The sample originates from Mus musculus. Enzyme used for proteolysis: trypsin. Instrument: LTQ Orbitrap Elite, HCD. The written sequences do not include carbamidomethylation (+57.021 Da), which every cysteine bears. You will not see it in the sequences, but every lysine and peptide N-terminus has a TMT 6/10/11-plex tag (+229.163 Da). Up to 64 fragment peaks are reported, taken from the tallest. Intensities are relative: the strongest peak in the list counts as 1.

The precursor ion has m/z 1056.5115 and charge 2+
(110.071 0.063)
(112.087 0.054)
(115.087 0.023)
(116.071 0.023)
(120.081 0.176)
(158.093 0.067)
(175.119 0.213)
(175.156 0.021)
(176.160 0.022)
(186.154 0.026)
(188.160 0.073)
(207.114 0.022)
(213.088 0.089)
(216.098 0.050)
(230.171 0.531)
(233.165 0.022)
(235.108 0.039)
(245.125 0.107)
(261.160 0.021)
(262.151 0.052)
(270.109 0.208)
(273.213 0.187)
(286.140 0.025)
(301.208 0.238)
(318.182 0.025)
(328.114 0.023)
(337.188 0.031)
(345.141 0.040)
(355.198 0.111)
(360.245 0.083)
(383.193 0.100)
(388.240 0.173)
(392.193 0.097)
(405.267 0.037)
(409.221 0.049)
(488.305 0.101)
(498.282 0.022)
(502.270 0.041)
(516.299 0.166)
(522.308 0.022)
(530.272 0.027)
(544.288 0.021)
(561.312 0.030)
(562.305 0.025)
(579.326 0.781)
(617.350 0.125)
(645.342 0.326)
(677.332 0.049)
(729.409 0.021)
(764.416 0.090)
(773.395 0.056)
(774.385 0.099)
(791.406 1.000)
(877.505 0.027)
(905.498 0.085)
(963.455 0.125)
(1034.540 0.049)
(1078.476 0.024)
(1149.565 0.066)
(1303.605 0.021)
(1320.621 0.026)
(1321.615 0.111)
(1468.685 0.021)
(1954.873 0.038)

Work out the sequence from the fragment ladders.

The precursor sits at m/z 1056.5115 with charge 2+, so the neutral mass is 2111.008 Da.

y ladder, starting at 19.018 for water plus a proton, read from the C-terminus:
y1 175.119: +156.101 = R
y2 262.151: +87.032 = S
y3 409.221: +147.070 = F
y4 522.308: +113.087 = L/I
y5 579.326: +57.018 = G
y7 791.406: +212.080 = a gap consistent with D + P
y9 963.455: +172.049 = a gap consistent with D + G
y10 1078.476: +115.021 = D
y12 1320.621: +242.145 = a gap consistent with E + L/I
Intact peptide (MH+) less the final y ion: 791.39 = an unresolved gap

b ions read from the N-terminal end; the starting point is a proton (1.007):
b1 301.208: +300.201 = A with the terminal +229.16
b2 388.240: +87.032 = S
b3 516.299: +128.059 = Q
b4 645.342: +129.043 = E
b6 905.498: +260.156 = a gap consistent with F + L/I
b7 1034.540: +129.042 = E
b8 1149.565: +115.025 = D
b10 1321.615: +172.050 = a gap consistent with D + G

Between the cleavages of b 645.342 and y 1320.621, by the precursor mass: 147.06 = F
Between the cleavages of b 905.498 and y 1320.621, by the precursor mass: 113.10 = L/I

Combined: ASQEFLED(172.050 Da)(212.080 Da)GLFSR. These steps give only the mass of each gap. Each L may be isoleucine.

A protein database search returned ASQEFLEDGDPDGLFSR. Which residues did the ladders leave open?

- GD: calculated 172.048, observed 172.050
- PD: calculated 212.080, observed 212.080
Peptide mass: 2111.001 Da (calculated).

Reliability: 0.99
Marked peaks: 112.087 Imm-R-NH3, 120.081 Imm-F, 158.093 y1-NH3, 175.119 y1, 207.114 internal-FS-CO, 213.088 internal-DP, 216.098 internal-SQ, 230.171 cleaved tag, 233.165 internal-FL-CO, 235.108 internal-FS, 245.125 y2-NH3, 261.160 internal-FL, 262.151 y2, 270.109 internal-GDP, 273.213 a1, 286.140 internal-DGL, 301.208 b1, 318.182 internal-GLF, 328.114 internal-DPD, 345.141 internal-SQE, 360.245 a2, 383.193 internal-PDGL, 388.240 b2, 392.193 y3-NH3, 409.221 y3, 488.305 a3, 516.299 b3, 522.308 y4, 561.312 y5-H2O, 562.305 y5-NH3, 579.326 y5, 617.350 a4, 645.342 b4, 677.332 y6-NH3, 773.395 y7-H2O, 791.406 y7, 877.505 a6, 905.498 b6, 963.455 y9, 1034.540 b7, 1078.476 y10, 1149.565 b8, 1303.605 b10-H2O, 1320.621 y12, 1321.615 b10